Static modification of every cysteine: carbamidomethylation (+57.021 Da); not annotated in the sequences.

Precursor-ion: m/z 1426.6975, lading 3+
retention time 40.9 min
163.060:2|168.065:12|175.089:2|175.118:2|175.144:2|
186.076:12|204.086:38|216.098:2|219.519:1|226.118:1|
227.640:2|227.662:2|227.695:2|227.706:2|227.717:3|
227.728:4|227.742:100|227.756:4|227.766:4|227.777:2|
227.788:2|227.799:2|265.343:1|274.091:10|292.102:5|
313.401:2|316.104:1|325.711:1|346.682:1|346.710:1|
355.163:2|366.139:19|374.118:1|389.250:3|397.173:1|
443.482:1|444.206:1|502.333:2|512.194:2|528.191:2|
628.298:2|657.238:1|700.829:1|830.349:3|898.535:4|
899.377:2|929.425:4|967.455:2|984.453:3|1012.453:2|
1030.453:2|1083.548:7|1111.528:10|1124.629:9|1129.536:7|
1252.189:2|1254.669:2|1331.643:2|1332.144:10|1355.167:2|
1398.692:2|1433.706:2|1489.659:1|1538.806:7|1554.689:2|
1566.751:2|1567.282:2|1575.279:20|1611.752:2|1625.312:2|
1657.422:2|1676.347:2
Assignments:
175.118  y(1)
389.250  y(3)
502.333  y(4)
898.535  y(8)
1124.629  y(10)
1538.806  y(14)
1083.548  y(20)++
1575.279  y(30)++
216.098  b(2)
830.349  b(7)
929.425  b(8)
1129.536  b(10)
1566.751  y(30)-NH3++
1012.453  b(9)-H2O
1111.528  b(10)-H2O
355.163  int PQE
374.118  int DEE
444.206  int PTASS
Best match: SQQDEEIVTVPQESPTASSVPLQSSDPTSEPEPEAVLTLR (confidence 90%)
Elemental formula: C181H293N47O72 | Error: -0.1 ppm | Share of listed intensity explained: 23% | Bonds covered: 11 of 39 | Precursor neutral mass: 4277.071 Da | Residues whose order the peaks leave open: S1-Q2, Q3-I7, T9-V10, P11-V20, P21-D26, P27-E30, P31-E32, P33-V36, T38-L39

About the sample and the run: The protein sample was treated with trypsin for digestion. Fragment ions were generated by HCD.